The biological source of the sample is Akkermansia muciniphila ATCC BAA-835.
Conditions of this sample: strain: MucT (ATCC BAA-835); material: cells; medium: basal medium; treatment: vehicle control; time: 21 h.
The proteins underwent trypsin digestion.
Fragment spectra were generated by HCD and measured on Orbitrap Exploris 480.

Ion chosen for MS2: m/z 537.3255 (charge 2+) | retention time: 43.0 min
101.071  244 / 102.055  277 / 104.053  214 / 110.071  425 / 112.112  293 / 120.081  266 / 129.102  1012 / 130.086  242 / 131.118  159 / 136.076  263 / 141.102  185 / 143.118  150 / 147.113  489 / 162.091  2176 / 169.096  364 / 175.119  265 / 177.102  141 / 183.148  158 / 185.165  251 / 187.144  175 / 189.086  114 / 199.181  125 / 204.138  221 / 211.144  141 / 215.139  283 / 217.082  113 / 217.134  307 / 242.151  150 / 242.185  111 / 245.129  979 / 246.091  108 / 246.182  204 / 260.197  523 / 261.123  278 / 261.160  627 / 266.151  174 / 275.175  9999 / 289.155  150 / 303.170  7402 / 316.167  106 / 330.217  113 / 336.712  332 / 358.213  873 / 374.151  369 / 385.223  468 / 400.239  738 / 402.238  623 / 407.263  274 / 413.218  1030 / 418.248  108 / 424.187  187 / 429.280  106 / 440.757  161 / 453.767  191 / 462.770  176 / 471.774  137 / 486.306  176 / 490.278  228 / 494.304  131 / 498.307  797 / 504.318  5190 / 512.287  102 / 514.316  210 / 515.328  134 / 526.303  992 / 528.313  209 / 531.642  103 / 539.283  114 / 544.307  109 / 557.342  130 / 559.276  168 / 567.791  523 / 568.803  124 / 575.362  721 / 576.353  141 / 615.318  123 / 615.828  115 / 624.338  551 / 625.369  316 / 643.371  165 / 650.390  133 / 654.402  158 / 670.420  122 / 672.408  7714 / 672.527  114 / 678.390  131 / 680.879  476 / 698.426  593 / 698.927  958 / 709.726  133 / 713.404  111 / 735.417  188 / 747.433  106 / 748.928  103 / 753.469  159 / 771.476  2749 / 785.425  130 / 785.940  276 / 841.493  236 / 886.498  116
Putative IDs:
1) [Delta:H(2)C(2)]-LYVPAPFLK (0.85)
Modifications: an acetaldehyde adduct on the N-terminus
Calculated monoisotopic mass: 1072.6321 Da
Explained intensity: 70%
Bonds covered: 6 of 8
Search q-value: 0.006
Source protein: Beta-galactosidase (Amuc_0771, B2UQ71)
Species: Akkermansia muciniphila
Observed mass: 1072.636 Da
What each peak is: 112.112 a1, 120.081 imm. F, 129.102 y1-H2O, 130.086 y1-NH3, 136.076 imm. Y, 141.102 int(PA-CO), 147.113 y1, 169.096 int(PA), 217.134 int(PF-CO), 242.185 y2-H2O, 245.129 int(PF), 260.197 y2, 261.160 int(FL), 266.151 int(PAP), 275.175 a2, 303.170 b2, 316.167 int(APF), 358.213 int(PFL), 402.238 b3, 407.263 y3, 413.218 int(PAPF), 486.306 y4-H2O, 504.318 y4, 526.303 int(PAPFL), 528.313 precursor-H2O^2, 672.408 y6, 771.476 y7